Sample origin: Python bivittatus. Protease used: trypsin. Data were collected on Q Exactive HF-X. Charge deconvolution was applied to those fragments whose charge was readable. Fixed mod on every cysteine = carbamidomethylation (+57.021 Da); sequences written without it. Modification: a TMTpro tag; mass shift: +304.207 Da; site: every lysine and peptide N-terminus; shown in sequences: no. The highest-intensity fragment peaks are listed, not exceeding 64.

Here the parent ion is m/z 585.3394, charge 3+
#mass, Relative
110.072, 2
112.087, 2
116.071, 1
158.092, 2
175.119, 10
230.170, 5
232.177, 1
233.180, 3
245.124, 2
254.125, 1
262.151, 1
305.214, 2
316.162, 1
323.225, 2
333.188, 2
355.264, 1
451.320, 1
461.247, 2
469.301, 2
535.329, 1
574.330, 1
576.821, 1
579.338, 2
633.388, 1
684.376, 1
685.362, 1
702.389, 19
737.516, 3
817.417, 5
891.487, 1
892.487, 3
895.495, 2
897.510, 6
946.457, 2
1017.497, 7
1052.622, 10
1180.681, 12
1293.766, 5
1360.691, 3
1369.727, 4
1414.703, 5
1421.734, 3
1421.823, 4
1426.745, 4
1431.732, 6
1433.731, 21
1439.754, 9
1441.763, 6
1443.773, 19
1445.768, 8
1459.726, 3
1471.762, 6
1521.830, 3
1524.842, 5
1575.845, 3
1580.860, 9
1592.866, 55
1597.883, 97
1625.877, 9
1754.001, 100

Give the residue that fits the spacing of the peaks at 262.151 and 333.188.
Gap: 71.037 | Match: alanine (A) | Residue mass: 71.037

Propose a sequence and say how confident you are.
KAEDQIQASR - 99%

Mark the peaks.
- 112.09: R-NH3 immonium
- 158.09: y(1)-NH3
- 175.12: y(1)
- 245.12: y(2)-NH3
- 262.15: y(2)
- 305.21: tag ion
- 316.16: y(3)-NH3
- 333.19: y(3)
- 461.25: y(4)
- 469.30: b(3)²⁺
- 574.33: y(5)
- 579.34: precursor-H2O³⁺
- 684.38: y(6)-H2O
- 685.36: y(6)-NH3
- 702.39: y(6)
- 737.52: b(1)
- 817.42: y(7)
- 946.46: y(8)
- 1017.50: y(9)
- 1052.62: b(4)
- 1180.68: b(5)
- 1293.77: b(6)
- 1421.82: b(7)
- 1754.00: precursor

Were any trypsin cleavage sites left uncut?
1; cleavage was missed after K1.

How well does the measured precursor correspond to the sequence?
-0.9 ppm, based on a calculated m/z of 585.3399.

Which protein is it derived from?
Tax1-binding protein 1 isoform X1 (TAX1BP1, A0A9F2WFF7), residues 363 to 372.

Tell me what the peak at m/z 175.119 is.
The signal at m/z 175.119 corresponds to y(1), namely the last residue (R), charge 1+.